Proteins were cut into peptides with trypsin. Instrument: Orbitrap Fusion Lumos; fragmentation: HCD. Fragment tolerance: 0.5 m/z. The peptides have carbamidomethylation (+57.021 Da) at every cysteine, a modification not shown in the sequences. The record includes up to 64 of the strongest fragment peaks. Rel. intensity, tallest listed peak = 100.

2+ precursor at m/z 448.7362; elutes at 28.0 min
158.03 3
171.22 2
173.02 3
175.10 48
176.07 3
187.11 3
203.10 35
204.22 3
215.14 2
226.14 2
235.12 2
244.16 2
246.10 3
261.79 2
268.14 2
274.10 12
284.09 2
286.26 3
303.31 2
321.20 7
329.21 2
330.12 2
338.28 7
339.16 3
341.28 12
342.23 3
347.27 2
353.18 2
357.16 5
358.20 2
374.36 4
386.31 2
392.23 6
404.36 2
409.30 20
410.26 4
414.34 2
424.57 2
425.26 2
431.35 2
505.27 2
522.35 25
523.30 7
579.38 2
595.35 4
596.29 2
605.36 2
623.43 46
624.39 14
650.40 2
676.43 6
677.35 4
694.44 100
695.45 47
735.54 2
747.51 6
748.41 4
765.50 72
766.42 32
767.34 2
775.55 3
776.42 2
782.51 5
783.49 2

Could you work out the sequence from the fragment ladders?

The precursor at m/z 448.7362, charge 2+, has a neutral mass of 895.458 Da.

Take water plus a proton (19.018) as the start and read the y series from the C-terminus:
y2 338.28: +319.26 = a gap, perhaps R + Y
y3 409.30: +71.02 = A
y4 522.35: +113.05 = L/I
y5 623.43: +101.08 = T
y6 694.44: +71.01 = A
y7 765.50: +71.06 = A
Subtracting the last y ion from MH+: 130.97 = M

The b-ion series, read from the N-terminus, with a start of 1.007 (one proton):
b2 203.10: +202.09 = a gap, perhaps A + M, or D + S, or T + T
b3 274.10: +71.00 = A

Putting the steps together: MAATLA{319.26}. This is not a full sequence. Mass does not tell L from I, so L stands for either.

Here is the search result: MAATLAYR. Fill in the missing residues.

319.26: YR, 319.164 by calculation
Its calculated mass is 895.459 Da, and the precursor gives 895.458.

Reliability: 0.99
Fragment annotation: 175.10 a2 or y1, 203.10 b2, 246.10 a3, 274.10 b3, 321.20 y2-17, 338.28 y2, 357.16 b4-18, 392.23 y3-17, 409.30 y3, 410.26 y3+i, 522.35 y4, 523.30 y4+i, 623.43 y5, 624.39 y5+i, 676.43 y6-18, 694.44 y6, 695.45 y6+i, 747.51 y7-18, 765.50 y7, 766.42 y7+i